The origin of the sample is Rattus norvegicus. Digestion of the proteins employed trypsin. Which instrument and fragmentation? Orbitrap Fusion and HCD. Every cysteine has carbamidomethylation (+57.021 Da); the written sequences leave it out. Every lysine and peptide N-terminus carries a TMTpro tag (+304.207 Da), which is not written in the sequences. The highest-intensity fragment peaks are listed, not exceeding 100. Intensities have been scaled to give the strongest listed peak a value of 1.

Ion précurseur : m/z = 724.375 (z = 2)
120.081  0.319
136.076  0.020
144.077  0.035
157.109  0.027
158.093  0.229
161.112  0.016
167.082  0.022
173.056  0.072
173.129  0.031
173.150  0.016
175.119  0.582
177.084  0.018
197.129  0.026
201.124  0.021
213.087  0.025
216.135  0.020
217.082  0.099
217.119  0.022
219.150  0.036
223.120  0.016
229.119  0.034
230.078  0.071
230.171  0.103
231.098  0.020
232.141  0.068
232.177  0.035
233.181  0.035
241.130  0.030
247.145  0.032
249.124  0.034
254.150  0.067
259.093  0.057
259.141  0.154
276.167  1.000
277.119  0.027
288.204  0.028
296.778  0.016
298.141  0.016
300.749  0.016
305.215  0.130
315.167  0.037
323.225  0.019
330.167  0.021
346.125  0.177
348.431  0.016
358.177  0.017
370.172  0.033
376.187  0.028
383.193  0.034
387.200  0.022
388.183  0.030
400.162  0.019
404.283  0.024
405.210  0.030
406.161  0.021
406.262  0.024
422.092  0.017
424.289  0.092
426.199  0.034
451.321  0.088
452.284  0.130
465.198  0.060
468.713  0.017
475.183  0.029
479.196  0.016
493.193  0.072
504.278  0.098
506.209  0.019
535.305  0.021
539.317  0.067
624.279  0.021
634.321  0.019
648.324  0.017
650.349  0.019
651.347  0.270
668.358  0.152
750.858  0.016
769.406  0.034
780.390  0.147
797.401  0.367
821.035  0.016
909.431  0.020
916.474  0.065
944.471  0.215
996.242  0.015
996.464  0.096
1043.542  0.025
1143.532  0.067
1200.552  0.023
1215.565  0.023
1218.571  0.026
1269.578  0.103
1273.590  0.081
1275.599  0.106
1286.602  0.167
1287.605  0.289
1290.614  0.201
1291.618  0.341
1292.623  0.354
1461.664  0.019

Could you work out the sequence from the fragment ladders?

The precursor appears at m/z 724.375 with charge 2+; its neutral mass is 1446.735 Da.

y ions: C-terminus first, starting mass water plus a proton (19.018):
y1 175.119: +156.101 = R
y2 276.167: +101.048 = T
y3 405.210: +129.043 = E
y4 504.278: +99.068 = V
y5 651.347: +147.069 = F
y6 780.390: +129.043 = E
y7 909.431: +129.041 = E
y8 996.464: +87.033 = S
Delta mass, final y ion to intact peptide (MH+): 451.28 = F with the terminal +304.21

b series read N-terminus first; origin at a proton (1.007):
b1 452.284: +451.277 = F with the terminal +304.21
b2 539.317: +87.033 = S
b3 668.358: +129.041 = E
b4 797.401: +129.043 = E
b5 944.471: +147.070 = F
b6 1043.542: +99.071 = V
What remains between the final b ion and the whole peptide (MH+, less water)? 386.19 = a gap, left open

The assignment is FSEEFVETR, and calculation gives its mass as 1446.732 Da.

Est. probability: 99%
What each peak is: 175.119 -> y1, 276.167 -> y2, 405.210 -> y3, 504.278 -> y4, 651.347 -> y5, 780.390 -> y6, 909.431 -> y7, 996.464 -> y8, 452.284 -> b1, 539.317 -> b2, 668.358 -> b3, 797.401 -> b4, 944.471 -> b5, 1043.542 -> b6, 157.109 -> y1-18, 158.093 -> y1-17, 259.141 -> y2-17, 387.200 -> y3-18, 388.183 -> y3-17, 634.321 -> y5-17, 650.349 -> b3-18, 424.289 -> a1, 769.406 -> a4, 916.474 -> a5, 201.124 -> int VE-28, 213.087 -> int ET-18, 217.082 -> int SE, 219.150 -> int FV-28, 229.119 -> int VE, 231.098 -> int ET, 247.145 -> int FV, 249.124 -> int EF-28, 259.093 -> int EE, 277.119 -> int EF, 330.167 -> int VET, 346.125 -> int SEE, 358.177 -> int EFV-18, 376.187 -> int EFV, 406.161 -> int EEF, 493.193 -> int SEEF, 120.081 -> imm(F), 305.215 -> whole tag